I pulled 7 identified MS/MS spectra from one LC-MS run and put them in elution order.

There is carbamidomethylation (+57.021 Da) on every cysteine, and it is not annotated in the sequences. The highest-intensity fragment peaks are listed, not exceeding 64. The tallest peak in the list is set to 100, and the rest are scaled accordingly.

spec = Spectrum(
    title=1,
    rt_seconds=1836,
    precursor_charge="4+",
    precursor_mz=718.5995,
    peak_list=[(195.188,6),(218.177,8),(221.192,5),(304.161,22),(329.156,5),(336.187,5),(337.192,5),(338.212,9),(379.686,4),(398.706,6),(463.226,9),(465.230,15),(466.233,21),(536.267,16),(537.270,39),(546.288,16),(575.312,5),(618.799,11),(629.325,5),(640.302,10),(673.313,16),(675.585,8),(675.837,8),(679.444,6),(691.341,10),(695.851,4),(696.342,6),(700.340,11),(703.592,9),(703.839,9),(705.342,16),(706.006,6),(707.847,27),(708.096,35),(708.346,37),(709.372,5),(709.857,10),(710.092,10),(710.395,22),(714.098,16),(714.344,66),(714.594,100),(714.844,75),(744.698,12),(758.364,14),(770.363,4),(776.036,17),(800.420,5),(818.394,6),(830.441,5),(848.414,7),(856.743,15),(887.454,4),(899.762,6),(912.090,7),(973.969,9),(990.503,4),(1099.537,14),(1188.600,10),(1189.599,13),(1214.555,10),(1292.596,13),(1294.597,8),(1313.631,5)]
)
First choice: (carb)-ERPVDREPVDREPVVCHPDLEER (90%)
Mods: carbamylation on the N-terminus | Matched intensity: 50% | From protein: Tether containing UBX domain for GLUT4 (ASPSCR1, Q9BZE9) | Species: Homo sapiens
Matched peaks: {"304.161": "y2", "546.288": "y4", "758.364": "y6", "379.686": "y6^2", "818.394": "y13^2", "973.969": "y16^2", "744.698": "y18^3", "848.414": "y21^3", "675.585": "y22^4", "329.156": "b2", "640.302": "b5", "398.706": "b6^2", "463.226": "b7^2", "618.799": "b10^2", "705.342": "b17^3", "776.036": "b19^3", "856.743": "b21^3", "899.762": "b22^3", "714.098": "precursor-H2O^4", "714.344": "precursor-NH3^4", "675.837": "y22^4 isotope", "714.594": "precursor-NH3^4 isotope", "714.844": "precursor-NH3^4 2nd isotope"}

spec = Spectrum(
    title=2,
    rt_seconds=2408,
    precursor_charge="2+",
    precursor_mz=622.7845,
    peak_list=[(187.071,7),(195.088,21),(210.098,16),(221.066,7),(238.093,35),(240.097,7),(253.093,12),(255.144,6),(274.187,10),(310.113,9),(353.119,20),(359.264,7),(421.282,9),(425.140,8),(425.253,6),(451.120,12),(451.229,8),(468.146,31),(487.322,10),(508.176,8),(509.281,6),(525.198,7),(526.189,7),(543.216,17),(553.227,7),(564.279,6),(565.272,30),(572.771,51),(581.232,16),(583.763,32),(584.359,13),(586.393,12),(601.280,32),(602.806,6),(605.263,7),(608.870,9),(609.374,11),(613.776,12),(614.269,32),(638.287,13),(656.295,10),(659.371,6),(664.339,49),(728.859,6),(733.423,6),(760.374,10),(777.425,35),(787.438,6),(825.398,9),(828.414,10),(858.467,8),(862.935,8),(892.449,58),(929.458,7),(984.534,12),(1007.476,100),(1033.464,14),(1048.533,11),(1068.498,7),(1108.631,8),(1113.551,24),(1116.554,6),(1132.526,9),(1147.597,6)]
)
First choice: (carb)-GHDDIVNFER (99%)
Mods: carbamylation on the N-terminus | Matched intensity: 51% | From protein: Pleckstrin homology domain-containing family A member 7 (PLEKHA7, Q6IQ23) | Species: Homo sapiens
Matched peaks: {"451.229": "y3", "565.272": "y4", "664.339": "y5", "777.425": "y6", "892.449": "y7", "1007.476": "y8", "572.771": "y9^2", "238.093": "b2", "353.119": "b3", "468.146": "b4", "581.232": "b5", "210.098": "a2", "613.776": "precursor-H2O^2", "614.269": "precursor-NH3^2", "253.093": "int(HD)"}

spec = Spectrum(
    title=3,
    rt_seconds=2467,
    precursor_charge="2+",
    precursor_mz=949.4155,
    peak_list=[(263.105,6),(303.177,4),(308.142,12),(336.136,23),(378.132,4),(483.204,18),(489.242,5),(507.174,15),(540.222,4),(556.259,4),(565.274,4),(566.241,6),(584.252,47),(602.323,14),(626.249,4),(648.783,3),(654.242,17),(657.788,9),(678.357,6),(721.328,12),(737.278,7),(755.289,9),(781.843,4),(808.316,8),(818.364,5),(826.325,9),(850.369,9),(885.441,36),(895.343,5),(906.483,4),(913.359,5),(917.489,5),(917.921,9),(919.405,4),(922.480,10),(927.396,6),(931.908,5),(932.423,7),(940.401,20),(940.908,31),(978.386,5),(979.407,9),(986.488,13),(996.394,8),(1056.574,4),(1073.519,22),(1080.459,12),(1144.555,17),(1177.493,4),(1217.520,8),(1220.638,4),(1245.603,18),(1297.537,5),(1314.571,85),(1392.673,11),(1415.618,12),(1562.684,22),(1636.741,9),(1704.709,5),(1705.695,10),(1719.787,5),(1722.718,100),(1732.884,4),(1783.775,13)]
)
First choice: (carb)-SMDEFTASTPADLGEAGR (99%)
Mods: carbamylation on the N-terminus | Matched intensity: 26% | From protein: Wings apart-like protein homolog (WAPL, Q7Z5K2) | Species: Homo sapiens
Matched peaks: {"303.177": "y3", "489.242": "y5", "602.323": "y6", "885.441": "y9", "986.488": "y10", "1073.519": "y11", "1144.555": "y12", "1245.603": "y13", "1392.673": "y14", "1636.741": "y16", "1705.695": "b17-H2O", "940.401": "precursor-H2O^2", "940.908": "precursor-NH3^2"}

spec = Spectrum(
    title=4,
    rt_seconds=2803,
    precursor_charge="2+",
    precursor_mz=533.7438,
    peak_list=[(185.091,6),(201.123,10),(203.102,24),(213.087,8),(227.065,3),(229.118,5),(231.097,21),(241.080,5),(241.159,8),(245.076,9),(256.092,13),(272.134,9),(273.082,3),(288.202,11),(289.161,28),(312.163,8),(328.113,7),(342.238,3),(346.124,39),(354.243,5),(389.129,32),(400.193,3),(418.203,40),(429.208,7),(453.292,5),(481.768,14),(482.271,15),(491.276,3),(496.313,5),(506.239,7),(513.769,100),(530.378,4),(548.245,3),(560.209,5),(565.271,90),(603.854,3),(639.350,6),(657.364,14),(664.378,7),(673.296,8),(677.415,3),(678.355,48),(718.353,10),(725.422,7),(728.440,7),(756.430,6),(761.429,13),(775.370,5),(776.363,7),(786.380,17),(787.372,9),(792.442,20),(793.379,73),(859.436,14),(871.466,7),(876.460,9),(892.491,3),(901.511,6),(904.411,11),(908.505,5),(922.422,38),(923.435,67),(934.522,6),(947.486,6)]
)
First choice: (carb)-TEDLFENR (99%)
Mods: carbamylation on the N-terminus | Matched intensity: 42% | From protein: La-related protein 4B (LARP4B, Q92615) | Species: Homo sapiens
Matched peaks: {"289.161": "y2", "418.203": "y3", "565.271": "y4", "678.355": "y5", "793.379": "y6", "922.422": "y7", "389.129": "b3", "272.134": "y2-NH3", "400.193": "y3-H2O", "548.245": "y4-NH3", "775.370": "y6-H2O", "904.411": "y7-H2O", "256.092": "b2-H2O", "201.123": "int(DL-CO)", "227.065": "int(ED-H2O)", "229.118": "int(DL)", "245.076": "int(ED)"}

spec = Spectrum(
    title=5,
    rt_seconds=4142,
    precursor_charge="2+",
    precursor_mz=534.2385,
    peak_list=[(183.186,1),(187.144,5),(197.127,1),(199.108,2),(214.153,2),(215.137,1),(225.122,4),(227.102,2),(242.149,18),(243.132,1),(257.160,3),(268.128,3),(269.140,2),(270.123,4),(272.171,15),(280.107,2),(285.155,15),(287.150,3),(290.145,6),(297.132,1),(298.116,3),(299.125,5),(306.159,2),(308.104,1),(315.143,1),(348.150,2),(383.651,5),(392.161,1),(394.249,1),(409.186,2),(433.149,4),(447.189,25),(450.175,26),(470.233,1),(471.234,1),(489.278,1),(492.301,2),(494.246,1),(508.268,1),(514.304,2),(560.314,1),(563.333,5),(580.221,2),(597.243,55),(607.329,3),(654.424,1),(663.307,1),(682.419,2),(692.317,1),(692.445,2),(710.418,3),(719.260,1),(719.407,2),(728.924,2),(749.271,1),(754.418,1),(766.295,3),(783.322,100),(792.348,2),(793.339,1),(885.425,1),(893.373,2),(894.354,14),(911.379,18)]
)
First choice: (carb)-LQWFCDR (99%)
Mods: carbamylation on the N-terminus | Matched intensity: 72% | From protein: Leucine-rich PPR motif-containing protein, mitochondrial (LRPPRC, P42704) | Species: Homo sapiens
Matched peaks: {"290.145": "y2", "450.175": "y3", "597.243": "y4", "299.125": "y4^2", "783.322": "y5", "392.161": "y5^2", "911.379": "y6", "285.155": "b2", "471.234": "b3", "433.149": "y3-NH3", "580.221": "y4-NH3", "766.295": "y5-NH3", "383.651": "y5-NH3^2", "894.354": "y6-NH3", "447.189": "y6-H2O^2", "268.128": "b2-NH3", "257.160": "a2", "287.150": "int(QW-CO)", "308.104": "int(FC)", "315.143": "int(QW)"}

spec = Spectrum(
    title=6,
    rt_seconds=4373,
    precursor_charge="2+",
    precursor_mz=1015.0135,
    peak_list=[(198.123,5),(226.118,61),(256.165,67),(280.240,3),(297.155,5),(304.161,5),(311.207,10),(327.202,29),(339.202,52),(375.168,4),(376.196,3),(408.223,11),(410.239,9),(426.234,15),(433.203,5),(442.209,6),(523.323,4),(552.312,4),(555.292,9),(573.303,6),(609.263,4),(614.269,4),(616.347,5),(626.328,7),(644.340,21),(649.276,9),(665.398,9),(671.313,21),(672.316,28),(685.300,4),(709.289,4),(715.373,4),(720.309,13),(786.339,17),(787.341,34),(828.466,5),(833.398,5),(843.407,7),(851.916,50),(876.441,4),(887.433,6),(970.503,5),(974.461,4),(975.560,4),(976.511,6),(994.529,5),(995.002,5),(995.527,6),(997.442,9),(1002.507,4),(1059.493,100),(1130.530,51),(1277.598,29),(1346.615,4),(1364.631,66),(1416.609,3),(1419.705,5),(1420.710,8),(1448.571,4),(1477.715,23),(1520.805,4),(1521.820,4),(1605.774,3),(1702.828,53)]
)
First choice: (carb)-VLAPQISFAPEIASEEER (99%)
Mods: carbamylation on the N-terminus | Matched intensity: 73% | From protein: Ribosyldihydronicotinamide dehydrogenase [quinone] (NQO2, P16083) | Species: Homo sapiens
Matched peaks: {"304.161": "y2", "433.203": "y3", "649.276": "y5", "720.309": "y6", "833.398": "y7", "1059.493": "y9", "1130.530": "y10", "1277.598": "y11", "1364.631": "y12", "1477.715": "y13", "1605.774": "y14", "1702.828": "y15", "851.916": "y15^2", "887.433": "y16^2", "256.165": "b2", "327.202": "b3", "552.312": "b5", "665.398": "b6", "1346.615": "y12-H2O", "843.407": "y15-NH3^2", "198.123": "int(PQ-CO)", "226.118": "int(PQ)", "297.155": "int(APQ)", "339.202": "int(PQI)", "410.239": "int(LAPQ)", "426.234": "int(PQIS)", "573.303": "int(PQISF)", "644.340": "int(PQISFA)"}

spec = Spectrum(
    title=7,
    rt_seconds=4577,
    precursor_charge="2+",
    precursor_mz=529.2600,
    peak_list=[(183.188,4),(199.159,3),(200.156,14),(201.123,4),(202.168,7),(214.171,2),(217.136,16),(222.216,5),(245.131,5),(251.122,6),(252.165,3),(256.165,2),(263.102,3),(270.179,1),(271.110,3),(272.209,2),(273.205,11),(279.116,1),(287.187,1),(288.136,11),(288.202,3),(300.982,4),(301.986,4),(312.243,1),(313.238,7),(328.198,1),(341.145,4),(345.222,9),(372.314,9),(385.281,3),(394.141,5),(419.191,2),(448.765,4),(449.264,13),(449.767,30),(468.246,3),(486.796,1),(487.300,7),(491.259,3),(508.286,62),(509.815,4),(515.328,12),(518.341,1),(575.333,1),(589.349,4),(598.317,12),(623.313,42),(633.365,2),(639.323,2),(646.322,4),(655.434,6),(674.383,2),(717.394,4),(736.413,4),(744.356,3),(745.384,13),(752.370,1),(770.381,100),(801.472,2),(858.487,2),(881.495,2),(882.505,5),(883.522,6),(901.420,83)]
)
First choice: (carb)-IMFDYGLR (99%)
Mods: carbamylation on the N-terminus | Matched intensity: 56% | From protein: Rab GTPase-activating protein 1 (RABGAP1, Q9Y3P9) | Species: Homo sapiens
Matched peaks: {"288.202": "y2", "345.222": "y3", "508.286": "y4", "623.313": "y5", "770.381": "y6", "901.420": "y7", "288.136": "b2", "328.198": "y3-NH3", "491.259": "y4-NH3", "752.370": "y6-H2O", "251.122": "int(MF-CO)", "263.102": "int(FD)", "279.116": "int(MF)", "394.141": "int(MFD)"}

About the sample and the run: This one is from Homo sapiens. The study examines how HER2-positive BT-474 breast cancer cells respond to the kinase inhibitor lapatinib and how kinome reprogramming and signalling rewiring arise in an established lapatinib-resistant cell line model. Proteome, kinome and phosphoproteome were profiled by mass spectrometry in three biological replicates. Recorded for this sample: strain: BT-474; material: cultured breast cancer cells; extract: full proteome, hydrophilic strong anion exchange fractionation; fraction: 16. Digestion was done with trypsin. How were the ions fragmented? By HCD.